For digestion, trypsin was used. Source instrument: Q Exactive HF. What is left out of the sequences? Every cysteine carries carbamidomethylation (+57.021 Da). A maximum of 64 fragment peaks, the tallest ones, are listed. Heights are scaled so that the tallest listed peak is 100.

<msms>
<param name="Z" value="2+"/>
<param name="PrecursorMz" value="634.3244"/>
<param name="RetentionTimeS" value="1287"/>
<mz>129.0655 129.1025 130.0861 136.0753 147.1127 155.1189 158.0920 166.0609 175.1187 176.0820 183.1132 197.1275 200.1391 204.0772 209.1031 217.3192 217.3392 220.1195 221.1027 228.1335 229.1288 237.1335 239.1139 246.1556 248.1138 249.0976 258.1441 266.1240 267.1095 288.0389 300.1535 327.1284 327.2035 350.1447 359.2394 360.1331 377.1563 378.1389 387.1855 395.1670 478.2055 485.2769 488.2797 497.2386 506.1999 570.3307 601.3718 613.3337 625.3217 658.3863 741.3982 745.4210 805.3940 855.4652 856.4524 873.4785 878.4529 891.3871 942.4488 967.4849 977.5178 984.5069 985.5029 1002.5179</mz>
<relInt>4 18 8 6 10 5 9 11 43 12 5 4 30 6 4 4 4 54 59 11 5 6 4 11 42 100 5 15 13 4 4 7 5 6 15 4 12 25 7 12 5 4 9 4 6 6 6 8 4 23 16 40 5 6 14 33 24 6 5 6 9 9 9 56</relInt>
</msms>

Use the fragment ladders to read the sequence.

Precursor m/z 634.3244 at 2+ works out to 1266.634 Da neutral mass.

y fragments, read from the C-terminus, starting with one water and one proton (19.018):
y1 175.1187: +156.1009 = R
y2 246.1556: +71.0369 = A
y3 359.2394: +113.0838 = L/I
y4 488.2797: +129.0403 = E
y5 601.3718: +113.0921 = L/I
y6 658.3863: +57.0145 = G
y7 745.4210: +87.0347 = S
y8 873.4785: +128.0575 = Q
y9 1002.5179: +129.0394 = E
From the final y ion to the full peptide (MH+): 265.12 = maybe H + Q; order not shown

Take a proton (1.007) as the start and read the b series from the N-terminus:
b2 266.1240: +265.1167 = maybe H + Q; order not shown
b3 395.1670: +129.0430 = E

Together the steps give {265.1167}EQSGLELAR, with each open stretch written as its mass. Each L may be isoleucine.

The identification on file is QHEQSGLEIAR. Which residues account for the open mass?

QH weighs 265.117, for the gap of 265.1167.
Calculated mass 1266.632 Da; observed 1266.634 Da.

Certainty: very high, 99%
Peaks accounted for: 158.09 is y1-NH3, 175.12 is y1, 229.13 is y2-NH3, 239.11 is int. HE-CO, 246.16 is y2, 248.11 is b2-H2O, 249.10 is b2-NH3, 258.14 is int. SGL, 266.12 is b2, 267.11 is int. HE, 300.15 is int. GLE, 359.24 is y3, 377.16 is b3-H2O, 378.14 is b3-NH3, 387.19 is int. SGLE, 395.17 is b3, 488.28 is y4, 506.20 is b4-NH3, 601.37 is y5, 625.32 is parent-H2O++, 658.39 is y6, 745.42 is y7, 855.47 is y8-H2O, 856.45 is y8-NH3, 873.48 is y8, 891.39 is b8-H2O, 984.51 is y9-H2O, 985.50 is y9-H2O isotope, 1002.52 is y9